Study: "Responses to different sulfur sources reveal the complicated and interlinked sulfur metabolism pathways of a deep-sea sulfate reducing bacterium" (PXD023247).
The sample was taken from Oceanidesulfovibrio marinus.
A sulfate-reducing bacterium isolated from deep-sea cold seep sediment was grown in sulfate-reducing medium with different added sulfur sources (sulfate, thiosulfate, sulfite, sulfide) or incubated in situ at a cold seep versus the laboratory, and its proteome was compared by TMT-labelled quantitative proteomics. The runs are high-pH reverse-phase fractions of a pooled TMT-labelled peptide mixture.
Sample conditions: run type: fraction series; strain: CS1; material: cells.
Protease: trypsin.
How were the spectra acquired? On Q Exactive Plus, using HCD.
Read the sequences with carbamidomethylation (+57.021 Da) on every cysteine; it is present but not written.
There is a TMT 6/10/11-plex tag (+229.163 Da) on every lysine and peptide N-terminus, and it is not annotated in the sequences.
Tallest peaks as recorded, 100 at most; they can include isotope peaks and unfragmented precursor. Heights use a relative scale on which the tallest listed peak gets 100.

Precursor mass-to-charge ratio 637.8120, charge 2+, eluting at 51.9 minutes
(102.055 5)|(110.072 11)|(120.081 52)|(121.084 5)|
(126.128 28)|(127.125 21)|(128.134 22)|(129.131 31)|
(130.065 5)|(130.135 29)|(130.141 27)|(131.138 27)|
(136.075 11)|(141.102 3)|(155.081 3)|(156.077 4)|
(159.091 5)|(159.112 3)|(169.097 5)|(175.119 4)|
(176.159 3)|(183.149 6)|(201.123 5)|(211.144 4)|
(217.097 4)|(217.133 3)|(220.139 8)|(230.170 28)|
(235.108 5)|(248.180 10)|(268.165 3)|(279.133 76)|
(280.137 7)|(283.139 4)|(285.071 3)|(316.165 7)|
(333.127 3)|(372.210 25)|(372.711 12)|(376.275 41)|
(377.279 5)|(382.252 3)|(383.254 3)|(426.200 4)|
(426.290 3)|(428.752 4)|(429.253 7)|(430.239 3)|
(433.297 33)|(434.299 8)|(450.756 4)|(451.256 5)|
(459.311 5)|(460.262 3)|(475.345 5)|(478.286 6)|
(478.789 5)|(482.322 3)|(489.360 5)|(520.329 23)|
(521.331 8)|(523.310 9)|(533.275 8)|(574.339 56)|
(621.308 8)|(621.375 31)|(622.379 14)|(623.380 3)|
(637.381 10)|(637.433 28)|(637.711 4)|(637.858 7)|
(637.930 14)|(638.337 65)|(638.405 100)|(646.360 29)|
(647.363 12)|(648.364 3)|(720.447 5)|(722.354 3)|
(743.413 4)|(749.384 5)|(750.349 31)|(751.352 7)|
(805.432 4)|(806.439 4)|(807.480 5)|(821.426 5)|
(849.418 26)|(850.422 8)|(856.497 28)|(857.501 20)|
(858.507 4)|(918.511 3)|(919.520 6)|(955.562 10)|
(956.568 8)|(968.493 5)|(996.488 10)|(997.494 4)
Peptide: DFEEVFPY (0.95)
Modified residues: only the fixed ones | Elemental formula: C59[13C]4H84N9[15N]O18 | Calculated mass: 1273.6070 Da | Mass error: +1.9 ppm | Share of listed intensity explained: 37% | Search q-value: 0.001 | Neutral mass: 1273.609 Da | Stretches of unproven order: D1-E3, P7-Y8
What each peak is: 102.055 is immonium E, 120.081 is immonium F, 121.084 is immonium F M+1, 126.128 is reporter ion, 127.125 is reporter ion, 128.134 is reporter ion, 129.131 is reporter ion, 130.135 is reporter ion, 130.141 is reporter ion, 131.138 is reporter ion, 136.075 is immonium Y, 230.170 is tag ion, 279.133 is y2, 280.137 is y2 M+1, 426.200 is y3, 621.308 is b3, 722.354 is a4, 750.349 is b4, 751.352 is b4 M+1, 821.426 is a5, 849.418 is b5, 850.422 is b5 M+1, 968.493 is a6, 996.488 is b6, 997.494 is b6 M+1